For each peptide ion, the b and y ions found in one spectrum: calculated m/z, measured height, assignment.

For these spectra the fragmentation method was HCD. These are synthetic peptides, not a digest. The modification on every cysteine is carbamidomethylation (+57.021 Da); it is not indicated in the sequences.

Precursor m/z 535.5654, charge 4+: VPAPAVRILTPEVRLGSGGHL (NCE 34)
132.102;0.050 y1
197.128;0.080 b2
268.166;0.030 b3
269.161;0.050 y2
374.540;0.010 y11^3+
383.204;0.010 y4
436.255;0.010 b5
448.259;0.210 y9^2+
527.257;0.010 y6
535.324;0.060 b6
535.646;0.030 y15^3+
561.307;0.070 y11^2+
568.669;0.020 y16^3+
592.348;0.060 y17^3+
611.831;0.020 y12^2+
624.699;1.000 y18^3+
640.341;0.020 y7
648.378;0.380 y19^3+
680.729;0.280 y20^3+
802.965;0.200 y15^2+
888.018;0.010 y17^2+
936.544;0.110 y18^2+
972.063;0.020 y19^2+
1121.606;0.010 y11

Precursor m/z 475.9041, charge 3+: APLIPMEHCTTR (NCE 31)
169.097;0.100 b2
175.119;0.040 y1
276.167;0.020 y2
282.181;0.070 b3
337.656;0.050 y5^2+
377.214;0.040 y3
402.177;0.030 y6^2+
467.697;0.100 y7^2+
516.224;1.000 y8^2+
537.245;0.110 y4
572.766;0.150 y9^2+
674.304;0.120 y5
803.346;0.150 y6
934.387;0.100 y7
1031.440;0.220 y8

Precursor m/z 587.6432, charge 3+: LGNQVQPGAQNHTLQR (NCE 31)
171.113;0.040 b2
175.119;0.040 y1
285.156;0.080 b3
303.178;0.040 y2
384.709;0.010 y6^2+
413.214;0.080 b4
416.262;0.050 y3
484.257;0.030 y8^2+
512.283;0.040 b5
512.768;0.080 y9^2+
517.309;0.070 y4
561.294;1.000 y10^2+
625.323;0.040 y11^2+
654.368;0.060 y5
674.858;0.060 y12^2+
738.887;0.010 y13^2+
768.411;0.050 y6
824.419;0.060 y15^2+
896.470;0.030 y7
1024.528;0.040 y9
1121.581;0.240 y10
1249.640;0.010 y11

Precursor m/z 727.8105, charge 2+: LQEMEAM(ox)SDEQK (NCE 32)
147.113;0.120 y1
242.150;1.000 b2
275.171;0.130 y2
371.193;0.400 b3
404.214;0.120 y3
502.233;0.040 b4
519.241;0.130 y4
542.718;0.040 y9^2+
606.273;0.390 y5
631.276;0.030 b5
671.268;0.040 y11^2+
753.308;0.160 y6
824.345;0.320 y7
849.348;0.020 b7
953.388;0.260 y8
1084.429;0.360 y9
1213.471;0.740 y10
1341.530;0.020 y11

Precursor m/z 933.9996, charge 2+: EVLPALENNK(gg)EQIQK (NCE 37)
147.113;0.150 y1
229.118;1.000 b2
275.171;0.240 y2
342.202;0.050 b3
388.255;0.120 y3
510.292;0.030 b5
516.314;0.160 y4
645.357;0.230 y5
763.402;0.040 y12^2+
887.495;0.180 y6
1001.537;0.140 y7
1115.580;0.180 y8
1244.623;0.160 y9
1357.707;0.080 y10
1525.797;0.120 y12

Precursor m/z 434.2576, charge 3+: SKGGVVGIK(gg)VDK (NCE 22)
147.113;0.120 y1
216.134;0.130 b2
262.140;0.240 y2
264.661;0.070 b6^2+
273.156;0.010 b3
293.171;0.050 b7^2+
302.177;0.160 y4^2+
349.713;0.040 b8^2+
358.719;0.220 y5^2+
361.208;0.420 y3
387.229;0.420 y6^2+
429.246;0.820 b5
436.764;0.230 y7^2+
470.782;0.200 b9^2+
514.809;0.030 y9^2+
520.317;0.070 b10^2+
528.314;0.340 b6
543.319;0.220 y10^2+
577.830;0.140 b11^2+
585.336;0.780 b7
603.346;1.000 y4
607.367;0.020 y11^2+
698.420;0.210 b8
716.430;0.220 y5
773.452;0.830 y6
872.520;0.050 y7
940.557;0.020 b9

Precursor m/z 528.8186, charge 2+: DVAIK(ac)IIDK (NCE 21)
147.113;0.030 y1
215.103;0.530 b2
262.140;0.110 y2
286.140;0.400 b3
375.224;0.040 y3
386.252;0.060 y6^2+
399.224;0.140 b4
421.771;0.650 y7^2+
471.305;0.030 y8^2+
488.308;0.080 y4
569.329;0.050 b5
658.413;0.500 y5
682.413;0.050 b6
771.497;0.390 y6
795.497;0.050 b7
842.535;1.000 y7
910.524;0.010 b8

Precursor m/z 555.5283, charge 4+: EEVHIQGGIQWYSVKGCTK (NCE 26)
147.113;0.040 y1
259.092;0.020 b2
297.157;0.020 y5^2+
376.855;0.020 y9^3+
390.208;0.060 y7^2+
408.191;0.020 y3
419.541;0.140 y10^3+
457.236;0.050 y11^3+
465.213;0.070 y4
471.739;0.190 y8^2+
495.220;0.020 b4
495.250;0.030 y13^3+
546.278;0.050 b10^2+
564.779;0.740 y9^2+
575.631;0.030 y15^3+
593.308;0.060 y5
621.317;0.230 y16^3+
628.808;1.000 y10^2+
654.340;0.200 y17^3+
657.984;0.020 b17^3+
685.350;0.160 y11^2+
692.376;0.030 y6
697.354;0.030 y18^3+
713.861;0.120 y12^2+
742.372;0.550 y13^2+
779.408;0.110 y7
806.401;0.030 y14^2+
850.405;0.030 b8
862.943;0.040 y15^2+
942.471;0.100 y8
963.489;0.010 b9
1128.551;0.020 y9

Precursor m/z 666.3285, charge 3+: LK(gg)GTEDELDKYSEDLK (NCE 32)
147.113;0.400 y1
260.197;0.790 y2
356.229;0.150 b2
375.224;0.100 y3
441.732;0.050 y7^2+
499.245;0.070 y8^2+
504.266;0.040 y4
555.787;0.040 y9^2+
591.298;0.230 y5
620.309;0.080 y10^2+
643.341;0.030 b5
677.822;0.070 y11^2+
703.844;0.030 b11^2+
742.344;0.090 y12^2+
747.360;0.030 b12^2+
754.362;0.390 y6
758.368;0.120 b6
792.867;0.110 y13^2+
821.378;1.000 y14^2+
869.394;0.140 b14^2+
882.457;0.210 y7
887.411;0.180 b7
942.447;0.220 y15^2+
997.484;0.320 y8
1000.495;0.040 b8
1110.568;0.110 y9
1115.521;0.070 b9
1239.610;0.030 y10
1354.637;0.080 y11
1483.680;0.030 y12
1641.749;0.030 y14

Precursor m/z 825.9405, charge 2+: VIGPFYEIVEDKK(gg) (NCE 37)
213.160;0.330 b2
261.156;0.670 y1
270.181;0.130 b3
389.251;0.990 y2
504.278;1.000 y3
633.320;0.860 y4
732.389;0.990 y5
806.408;0.090 b7
845.473;0.630 y6
974.515;0.650 y7
1137.579;0.590 y8
1284.647;0.220 y9
1381.700;0.050 y10
1438.721;0.190 y11

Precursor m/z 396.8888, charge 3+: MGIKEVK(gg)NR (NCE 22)
189.069;0.020 b2
289.162;0.030 y2
315.688;0.020 y4^2+
444.257;0.120 y6^2+
500.799;0.170 y7^2+
529.309;1.000 y8^2+
531.300;0.040 y3
630.368;0.030 y4
759.411;0.040 y5
887.506;0.010 y6

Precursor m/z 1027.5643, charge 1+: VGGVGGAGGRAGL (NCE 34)
132.102;0.030 y1
157.097;0.050 b2
214.119;0.230 b3
260.160;0.100 y3
313.187;0.070 b4
370.208;0.050 b5
416.262;0.100 y4
427.230;0.050 b6
473.283;0.150 y5
498.267;0.230 b7
530.305;0.180 y6
555.289;0.080 b8
601.342;0.150 y7
612.310;0.070 b9
658.363;0.190 y8
715.385;0.240 y9
768.411;1.000 b10
814.453;0.100 y10
839.448;0.190 b11
871.474;0.210 y11
896.470;0.260 b12
928.496;0.130 y12

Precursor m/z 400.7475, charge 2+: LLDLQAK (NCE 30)
147.113;0.100 y1
218.150;0.220 y2
227.175;0.100 b2
230.150;0.010 y4^2+
342.202;0.060 b3
344.205;0.020 y6^2+
346.208;0.140 y3
459.293;0.230 y4
574.320;1.000 y5
687.404;0.510 y6

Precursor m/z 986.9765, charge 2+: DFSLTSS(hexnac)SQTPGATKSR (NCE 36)
175.119;0.080 y1
262.151;0.100 y2
263.103;0.270 b2
350.135;0.360 b3
390.246;0.040 y3
491.294;0.100 y4
564.266;0.040 b5
619.352;0.040 y6
716.405;1.000 y7
817.453;0.250 y8
945.511;0.250 y9
1032.543;0.300 y10
1322.655;0.030 y11
1409.687;0.090 y12